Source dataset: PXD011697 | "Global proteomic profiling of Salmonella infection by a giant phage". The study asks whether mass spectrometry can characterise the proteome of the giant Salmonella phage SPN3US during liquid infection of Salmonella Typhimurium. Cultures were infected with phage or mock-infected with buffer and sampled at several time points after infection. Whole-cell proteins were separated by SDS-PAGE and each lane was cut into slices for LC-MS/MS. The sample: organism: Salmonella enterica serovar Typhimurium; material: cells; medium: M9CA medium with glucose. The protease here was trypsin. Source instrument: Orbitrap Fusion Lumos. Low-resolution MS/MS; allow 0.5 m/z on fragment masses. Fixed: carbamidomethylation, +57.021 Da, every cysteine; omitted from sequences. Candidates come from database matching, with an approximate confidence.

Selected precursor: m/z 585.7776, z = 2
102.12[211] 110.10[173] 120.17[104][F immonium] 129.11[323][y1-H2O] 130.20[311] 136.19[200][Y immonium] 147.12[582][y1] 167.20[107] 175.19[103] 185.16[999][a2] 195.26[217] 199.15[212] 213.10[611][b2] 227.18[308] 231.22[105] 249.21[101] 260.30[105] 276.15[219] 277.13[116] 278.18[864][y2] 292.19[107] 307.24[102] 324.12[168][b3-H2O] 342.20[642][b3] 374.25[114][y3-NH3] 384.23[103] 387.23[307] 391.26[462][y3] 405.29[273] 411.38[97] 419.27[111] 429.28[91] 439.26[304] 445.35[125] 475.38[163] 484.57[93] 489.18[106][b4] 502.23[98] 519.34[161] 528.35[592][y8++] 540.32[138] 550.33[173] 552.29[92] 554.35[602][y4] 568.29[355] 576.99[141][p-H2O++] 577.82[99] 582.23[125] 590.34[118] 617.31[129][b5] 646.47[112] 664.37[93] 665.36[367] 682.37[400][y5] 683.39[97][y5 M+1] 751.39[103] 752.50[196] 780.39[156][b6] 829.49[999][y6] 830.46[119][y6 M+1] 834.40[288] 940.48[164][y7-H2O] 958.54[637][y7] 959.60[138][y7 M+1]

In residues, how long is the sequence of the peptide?
Number of residues: 9.

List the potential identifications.
1. DPEFQYIMK [0.99]

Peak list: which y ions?
y1, y2, y3, y4, y5, y6, y7 and y8.

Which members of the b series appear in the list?
b2, b3, b4, b5 and b6.